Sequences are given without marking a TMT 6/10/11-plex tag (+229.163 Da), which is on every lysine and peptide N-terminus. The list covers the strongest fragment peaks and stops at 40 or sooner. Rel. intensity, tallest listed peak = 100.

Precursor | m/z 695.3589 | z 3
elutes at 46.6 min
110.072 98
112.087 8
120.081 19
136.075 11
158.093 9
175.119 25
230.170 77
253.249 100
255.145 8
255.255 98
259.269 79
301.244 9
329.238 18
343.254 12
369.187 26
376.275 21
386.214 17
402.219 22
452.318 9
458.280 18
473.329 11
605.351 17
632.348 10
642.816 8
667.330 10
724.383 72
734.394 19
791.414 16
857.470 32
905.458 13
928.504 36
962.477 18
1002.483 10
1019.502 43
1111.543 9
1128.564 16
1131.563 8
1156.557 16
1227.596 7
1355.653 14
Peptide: VEFEGNGGHAGAVLMPNR
ID confidence: 0.99
Modifications: only the fixed ones | Theoretical neutral mass: 2083.0472 Da | Intensity explained: 56% | Measured neutral mass: 2083.055 Da | Order not fixed by the main ion series: V13-M15, P16-N17
Fragment annotation:
175.119 → y1+
386.214 → y3+
857.470 → y8+
928.504 → y9+
329.238 → b1+
458.280 → b2+
605.351 → b3+
734.394 → b4+
791.414 → b5+
905.458 → b6+
962.477 → b7+
1019.502 → b8+
1156.557 → b9+
1227.596 → b10+
642.816 → b11++
1355.653 → b12+
158.093 → y1-NH3+
369.187 → y3-NH3+
667.330 → y14-NH3++
1002.483 → b8-NH3+
301.244 → a1+
1128.564 → a9+
110.072 → imm. H
112.087 → imm. R-NH3
120.081 → imm. F
230.170 → cleaved tag

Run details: The material is from Lathyrus oleraceus subsp. oleraceus. Experimental condition: material: seed protein isolate. Proteolysis: trypsin. The instrument used was Q Exactive.